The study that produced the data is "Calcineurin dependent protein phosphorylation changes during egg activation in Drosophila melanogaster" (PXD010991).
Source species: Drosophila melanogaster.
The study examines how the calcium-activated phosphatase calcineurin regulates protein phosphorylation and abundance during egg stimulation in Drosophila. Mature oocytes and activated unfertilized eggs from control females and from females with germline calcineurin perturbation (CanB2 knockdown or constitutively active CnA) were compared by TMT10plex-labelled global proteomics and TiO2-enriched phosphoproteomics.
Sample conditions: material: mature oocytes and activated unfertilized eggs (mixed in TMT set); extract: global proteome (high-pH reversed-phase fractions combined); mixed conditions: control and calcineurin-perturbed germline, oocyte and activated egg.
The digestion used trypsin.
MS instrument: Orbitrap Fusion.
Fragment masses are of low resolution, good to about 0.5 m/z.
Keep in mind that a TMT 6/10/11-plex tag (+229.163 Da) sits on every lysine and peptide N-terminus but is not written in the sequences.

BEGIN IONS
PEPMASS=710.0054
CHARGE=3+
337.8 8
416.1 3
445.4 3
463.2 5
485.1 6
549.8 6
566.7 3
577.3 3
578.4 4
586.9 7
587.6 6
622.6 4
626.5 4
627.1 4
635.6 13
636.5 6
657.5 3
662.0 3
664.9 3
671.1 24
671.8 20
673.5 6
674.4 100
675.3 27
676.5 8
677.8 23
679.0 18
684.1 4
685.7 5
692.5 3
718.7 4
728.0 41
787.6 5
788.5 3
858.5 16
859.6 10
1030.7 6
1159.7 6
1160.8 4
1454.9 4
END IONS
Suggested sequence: ADRS[+79.9663]DDEGDALPNSK, probability 99%
Elemental formula: C78[13C]8H141N22[15N]2O36P
Theoretical neutral mass: 2126.9887 Da
Explained intensity: 77%
Bond coverage: 9 of 14
Protein: DNA replication complex GINS protein PSF3 (Psf3, Q9W2V7)
Location: 194-208
Taxon: Drosophila melanogaster
Precursor neutral mass: 2126.994 Da
Fragment matches: y4++ at 337.8, b2 at 416.1, y2-H2O at 445.4, y2 at 463.2, b6++ at 485.1, b7++ at 549.8, y3 at 577.3, b8++ at 578.4, b9-H3PO4++ at 586.9, b10-H3PO4++ at 622.6, b9++ at 635.6, y4-NH3 at 657.5, b10++ at 671.1, y4 at 674.4, y4 13C at 675.3, precursor-H3PO4+++ at 677.8, b11++ at 728.0, y5 at 787.6, y5 13C at 788.5, y6 at 858.5, y6 13C at 859.6, y8 at 1030.7, y9 at 1159.7, y9 13C at 1160.8